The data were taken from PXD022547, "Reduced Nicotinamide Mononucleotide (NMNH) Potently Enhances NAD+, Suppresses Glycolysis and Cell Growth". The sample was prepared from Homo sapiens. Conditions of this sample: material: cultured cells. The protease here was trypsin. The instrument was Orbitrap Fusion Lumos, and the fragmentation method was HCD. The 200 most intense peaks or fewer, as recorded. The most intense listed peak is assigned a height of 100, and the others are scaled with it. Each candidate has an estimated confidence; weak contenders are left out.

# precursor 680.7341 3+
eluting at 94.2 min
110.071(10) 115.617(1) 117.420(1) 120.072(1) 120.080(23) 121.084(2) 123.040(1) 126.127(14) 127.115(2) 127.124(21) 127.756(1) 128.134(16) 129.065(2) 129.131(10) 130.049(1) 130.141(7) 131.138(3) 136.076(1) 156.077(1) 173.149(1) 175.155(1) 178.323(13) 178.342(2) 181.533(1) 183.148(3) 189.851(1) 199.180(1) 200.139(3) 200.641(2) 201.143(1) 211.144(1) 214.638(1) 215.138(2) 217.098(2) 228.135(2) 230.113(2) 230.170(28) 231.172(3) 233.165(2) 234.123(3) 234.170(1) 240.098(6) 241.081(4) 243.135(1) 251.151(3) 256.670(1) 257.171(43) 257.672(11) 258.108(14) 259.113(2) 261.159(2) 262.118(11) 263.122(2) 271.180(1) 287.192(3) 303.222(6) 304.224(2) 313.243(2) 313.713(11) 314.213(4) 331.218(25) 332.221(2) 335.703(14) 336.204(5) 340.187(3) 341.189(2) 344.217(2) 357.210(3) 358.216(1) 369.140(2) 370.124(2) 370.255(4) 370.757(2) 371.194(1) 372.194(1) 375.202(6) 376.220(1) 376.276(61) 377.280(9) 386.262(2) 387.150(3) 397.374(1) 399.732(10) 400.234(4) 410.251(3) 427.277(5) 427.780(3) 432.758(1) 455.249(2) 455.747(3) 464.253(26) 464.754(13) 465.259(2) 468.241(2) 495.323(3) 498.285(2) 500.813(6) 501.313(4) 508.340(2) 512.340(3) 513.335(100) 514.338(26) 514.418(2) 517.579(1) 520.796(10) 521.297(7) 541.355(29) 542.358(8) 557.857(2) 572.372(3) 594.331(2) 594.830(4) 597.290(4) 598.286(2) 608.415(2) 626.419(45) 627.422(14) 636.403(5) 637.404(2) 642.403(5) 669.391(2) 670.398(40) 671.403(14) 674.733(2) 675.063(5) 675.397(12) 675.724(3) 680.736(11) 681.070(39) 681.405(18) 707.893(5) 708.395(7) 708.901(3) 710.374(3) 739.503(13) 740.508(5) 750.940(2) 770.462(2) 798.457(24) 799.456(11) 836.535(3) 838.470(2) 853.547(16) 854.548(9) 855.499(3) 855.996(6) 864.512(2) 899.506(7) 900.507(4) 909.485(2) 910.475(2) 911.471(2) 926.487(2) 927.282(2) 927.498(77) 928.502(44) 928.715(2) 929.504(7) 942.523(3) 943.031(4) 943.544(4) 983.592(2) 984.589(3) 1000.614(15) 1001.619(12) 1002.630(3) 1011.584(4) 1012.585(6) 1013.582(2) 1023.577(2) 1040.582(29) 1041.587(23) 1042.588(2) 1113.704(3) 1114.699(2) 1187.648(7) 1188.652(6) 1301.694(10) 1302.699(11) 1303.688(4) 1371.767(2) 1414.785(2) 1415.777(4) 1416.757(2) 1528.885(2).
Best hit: [TMT6plex]-TPLEQEIFNLLHK[TMT6plex] (prob. 0.99)
Mods: a TMT 6/10/11-plex tag on the N-terminus and a TMT 6/10/11-plex tag on K13
Monoisotopic mass: 2039.1821 Da
Precursor error: -0.8 ppm
Share of listed intensity explained: 76%
Order not fixed by the main ion series: P2-L3
Assignments: Imm-H = 110.071, Imm-F = 120.080, Imm-F isotope = 121.084, reporter ion = 126.127, reporter ion = 127.124, reporter ion = 128.134, reporter ion = 129.131, reporter ion = 130.141, reporter ion = 131.138, int(PL-CO) = 183.148, int(NL-CO) = 200.139, int(PL) = 211.144, int(LE-CO) = 215.138, int(NL) = 228.135, int(EQ-CO) = 230.113, whole tag = 230.170, whole tag isotope = 231.172, int(IF-CO) = 233.165, int(FN-CO) = 234.123, int(EQ-H2O) = 240.098, int(LE) = 243.135, int(LH) = 251.151, y2++ = 257.171, y2++ isotope = 257.672, int(EQ) = 258.108, int(EQ) isotope = 259.113, int(IF) = 261.159, int(FN) = 262.118, int(FN) isotope = 263.122, a1+ = 303.222, a1+ isotope = 304.224, y3++ = 313.713, y3++ isotope = 314.213, b1+ = 331.218, b1+ isotope = 332.221, int(PLE) = 340.187, int(EQE-H2O) = 369.140, y4++ = 370.255, y4++ isotope = 370.757, int(LEQ) = 371.194, int(IFN) = 375.202, y1+ = 376.276, y1+ isotope = 377.280, int(EQE) = 387.150, y5++ = 427.277, y5++ isotope = 427.780, y2-H2O+ = 495.323, y6++ = 500.813, y6++ isotope = 501.313, y2+ = 513.335, y2+ isotope = 514.338, b3+ = 541.355, b3+ isotope = 542.358, int(PLEQE) = 597.290, y3+ = 626.419, y3+ isotope = 627.422, a4+ = 642.403, b4+ = 670.398, b4+ isotope = 671.403, precursor-H2O+++ = 674.733, precursor-NH3+++ = 675.063, precursor+++ = 680.736, int(PLEQEI) = 710.374, y4+ = 739.503, y4+ isotope = 740.508, a5+ = 770.462, b5+ = 798.457, b5+ isotope = 799.456, y5+ = 853.547, y5+ isotope = 854.548, y12++ = 855.499, a6+ = 899.506, a6+ isotope = 900.507, b6-H2O+ = 909.485, b6-NH3+ = 910.475, b6-NH3+ isotope = 911.471, b6+ = 927.498, b6+ isotope = 928.502, b6+ 2nd isotope = 929.504, y6-NH3+ = 983.592, y6-NH3+ isotope = 984.589, y6+ = 1000.614, y6+ isotope = 1001.619, y6+ 2nd isotope = 1002.630, a7+ = 1012.585, a7+ isotope = 1013.582, b7+ = 1040.582, b7+ isotope = 1041.587, b7+ 2nd isotope = 1042.588, y7+ = 1113.704, y7+ isotope = 1114.699, b8+ = 1187.648, b8+ isotope = 1188.652, b9+ = 1301.694, b9+ isotope = 1302.699, b10+ = 1414.785